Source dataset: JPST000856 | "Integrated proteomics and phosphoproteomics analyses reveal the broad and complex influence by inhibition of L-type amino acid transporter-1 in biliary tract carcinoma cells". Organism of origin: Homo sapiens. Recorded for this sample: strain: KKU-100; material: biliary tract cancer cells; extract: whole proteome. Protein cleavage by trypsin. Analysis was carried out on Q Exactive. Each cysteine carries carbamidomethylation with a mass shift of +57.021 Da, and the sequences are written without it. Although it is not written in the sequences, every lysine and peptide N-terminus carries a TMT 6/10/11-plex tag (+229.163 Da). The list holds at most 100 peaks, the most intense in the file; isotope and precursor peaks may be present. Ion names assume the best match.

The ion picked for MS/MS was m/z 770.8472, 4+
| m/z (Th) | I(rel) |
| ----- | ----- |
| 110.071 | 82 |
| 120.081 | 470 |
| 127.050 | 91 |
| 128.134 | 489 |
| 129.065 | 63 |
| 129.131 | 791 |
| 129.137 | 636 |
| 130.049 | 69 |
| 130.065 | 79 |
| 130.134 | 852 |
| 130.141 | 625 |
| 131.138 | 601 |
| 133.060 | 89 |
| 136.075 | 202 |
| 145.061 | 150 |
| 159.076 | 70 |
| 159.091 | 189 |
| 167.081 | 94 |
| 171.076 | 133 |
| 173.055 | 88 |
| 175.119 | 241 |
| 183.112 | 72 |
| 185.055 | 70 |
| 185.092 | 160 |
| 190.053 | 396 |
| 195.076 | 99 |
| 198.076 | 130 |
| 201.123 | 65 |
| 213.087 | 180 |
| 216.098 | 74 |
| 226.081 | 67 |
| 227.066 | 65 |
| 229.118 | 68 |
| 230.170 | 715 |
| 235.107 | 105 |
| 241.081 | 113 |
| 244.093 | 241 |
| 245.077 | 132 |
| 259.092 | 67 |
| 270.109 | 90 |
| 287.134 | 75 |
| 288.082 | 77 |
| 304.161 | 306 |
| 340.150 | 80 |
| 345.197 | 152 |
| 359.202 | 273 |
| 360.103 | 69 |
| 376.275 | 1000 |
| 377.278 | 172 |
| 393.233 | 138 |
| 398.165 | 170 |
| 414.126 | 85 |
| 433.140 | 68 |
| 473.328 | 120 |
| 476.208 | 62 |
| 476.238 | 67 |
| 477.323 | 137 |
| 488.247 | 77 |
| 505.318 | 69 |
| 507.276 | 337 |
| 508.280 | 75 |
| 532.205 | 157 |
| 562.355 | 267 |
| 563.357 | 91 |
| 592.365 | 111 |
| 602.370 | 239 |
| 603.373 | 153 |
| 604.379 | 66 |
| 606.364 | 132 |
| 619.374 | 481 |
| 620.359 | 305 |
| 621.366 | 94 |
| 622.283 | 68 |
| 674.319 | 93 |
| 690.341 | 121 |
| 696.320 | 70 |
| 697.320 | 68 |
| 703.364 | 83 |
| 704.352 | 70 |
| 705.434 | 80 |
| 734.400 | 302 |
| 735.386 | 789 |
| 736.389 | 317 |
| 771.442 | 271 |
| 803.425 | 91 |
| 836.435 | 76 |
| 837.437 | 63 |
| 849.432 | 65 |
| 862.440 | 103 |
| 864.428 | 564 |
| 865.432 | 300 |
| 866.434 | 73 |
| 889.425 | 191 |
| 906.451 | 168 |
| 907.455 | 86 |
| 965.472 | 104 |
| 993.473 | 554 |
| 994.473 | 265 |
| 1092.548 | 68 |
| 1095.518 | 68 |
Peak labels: imm(F) (120.081); internal GS-H2O (127.050); tag reporter (128.134); internal AG (129.065); tag reporter (129.131); tag reporter (129.137); tag reporter (130.134); tag reporter (130.141); tag reporter (131.138); imm(Y) (136.075); internal GS (145.061); internal SA (159.076); imm(W) (159.091); internal GD (173.055); internal LD-CO (201.123); internal SAG (216.098); internal DE-H2O (227.066); internal LD (229.118); whole tag (230.170); internal EE-H2O (241.081); internal DQ (244.093); internal DE (245.077); internal EE (259.092); internal GDD (288.082); y1 (376.275); y1 13C (377.278); b1 (393.233); b2 (507.276); b2 13C (508.280); y2 (562.355); y2 13C (563.357); a3 (592.365); y3 (619.374); b3 (620.359); b3 13C (621.366); y4 (734.400); b4 (735.386); b4 13C (736.389); a5 (836.435); a5 13C (837.437); y5 (849.432); b5 (864.428); b5 13C (865.432); b5 13C2 (866.434); y6-NH3 (889.425); y6 (906.451); y6 13C (907.455); a6 (965.472); b6 (993.473); b6 13C (994.473)
Putative peptide: YNLDEETTSAGSGDDFDQGDN[+0.9840]GWK, probability 0.99
Elemental formula: C125[13C]8H192N30[15N]2O52 | Matched intensity: 70% | Bond coverage: 12 of 23 | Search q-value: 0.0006 | Protein match: Transmembrane 9 superfamily member 1 (TM9SF1, O15321) | Taxon: Homo sapiens | Measured neutral mass: 3079.360 Da | Order not fixed by the main ion series: T7-Q18